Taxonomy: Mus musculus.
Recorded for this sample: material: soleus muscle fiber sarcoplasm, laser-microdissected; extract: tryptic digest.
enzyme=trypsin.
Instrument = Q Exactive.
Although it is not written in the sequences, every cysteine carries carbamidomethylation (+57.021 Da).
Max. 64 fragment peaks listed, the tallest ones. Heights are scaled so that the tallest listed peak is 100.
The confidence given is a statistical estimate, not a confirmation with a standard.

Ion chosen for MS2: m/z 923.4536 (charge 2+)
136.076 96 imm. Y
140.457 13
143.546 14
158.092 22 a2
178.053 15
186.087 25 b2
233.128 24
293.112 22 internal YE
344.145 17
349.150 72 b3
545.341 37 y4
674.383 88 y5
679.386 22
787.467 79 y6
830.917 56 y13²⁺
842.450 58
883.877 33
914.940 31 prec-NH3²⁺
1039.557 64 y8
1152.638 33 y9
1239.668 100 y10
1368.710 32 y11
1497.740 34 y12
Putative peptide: NAYEESLDHLETLRR
Conf.: 98%
PTMs: none | Molecular formula: C78H124N24O28 | Share of listed intensity explained: 80% | Bonds covered: 9 of 14 | Source protein: Myosin-8 (Myh8, P13542) | Position in protein: 1489-1503 | Residues whose order the peaks leave open: N1-A2, D8-H9, T12-R15